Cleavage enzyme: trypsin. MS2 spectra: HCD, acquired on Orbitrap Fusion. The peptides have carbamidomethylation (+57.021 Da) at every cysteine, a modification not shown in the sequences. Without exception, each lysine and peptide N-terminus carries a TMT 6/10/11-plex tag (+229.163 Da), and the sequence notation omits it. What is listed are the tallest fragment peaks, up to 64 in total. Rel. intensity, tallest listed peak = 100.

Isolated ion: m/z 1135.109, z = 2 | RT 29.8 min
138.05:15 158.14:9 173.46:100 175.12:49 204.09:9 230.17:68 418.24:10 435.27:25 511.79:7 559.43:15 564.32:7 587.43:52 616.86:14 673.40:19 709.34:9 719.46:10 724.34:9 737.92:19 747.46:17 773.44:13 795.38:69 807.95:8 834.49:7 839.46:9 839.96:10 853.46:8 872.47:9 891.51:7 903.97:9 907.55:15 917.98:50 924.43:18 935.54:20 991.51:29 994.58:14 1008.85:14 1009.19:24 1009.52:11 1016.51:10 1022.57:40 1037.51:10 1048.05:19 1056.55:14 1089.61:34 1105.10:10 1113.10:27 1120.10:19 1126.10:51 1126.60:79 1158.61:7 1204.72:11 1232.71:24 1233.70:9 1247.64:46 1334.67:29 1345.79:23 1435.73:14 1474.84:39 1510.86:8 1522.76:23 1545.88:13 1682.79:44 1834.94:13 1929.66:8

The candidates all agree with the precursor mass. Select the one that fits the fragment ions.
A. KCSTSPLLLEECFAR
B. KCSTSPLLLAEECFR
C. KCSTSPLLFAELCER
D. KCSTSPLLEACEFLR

Pick D, KCSTSPLLEACEFLR.

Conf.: very high, 99%
Peak assignments: 175.12 [y(1)], 435.27 [y(3)], 564.32 [y(4)], 724.34 [y(5)], 795.38 [y(6)], 924.43 [y(7)], 1037.51 [y(8)], 1247.64 [y(10)], 1334.67 [y(11)], 1435.73 [y(12)], 1522.76 [y(13)], 1682.79 [y(14)], 587.43 [b(1)], 747.46 [b(2)], 834.49 [b(3)], 935.54 [b(4)], 1022.57 [b(5)], 1232.71 [b(7)], 616.86 [b(7)++], 1345.79 [b(8)], 673.40 [b(8)++], 1474.84 [b(9)], 737.92 [b(9)++], 1545.88 [b(10)], 773.44 [b(10)++], 853.46 [b(11)++], 1834.94 [b(12)], 917.98 [b(12)++], 991.51 [b(13)++], 1048.05 [b(14)++], 418.24 [y(3)-NH3], 559.43 [a(1)], 719.46 [a(2)], 907.55 [a(4)], 994.58 [a(5)], 1204.72 [a(7)], 1126.10 [parent-H2O++], 1126.60 [parent-NH3++], 230.17 [tag ion]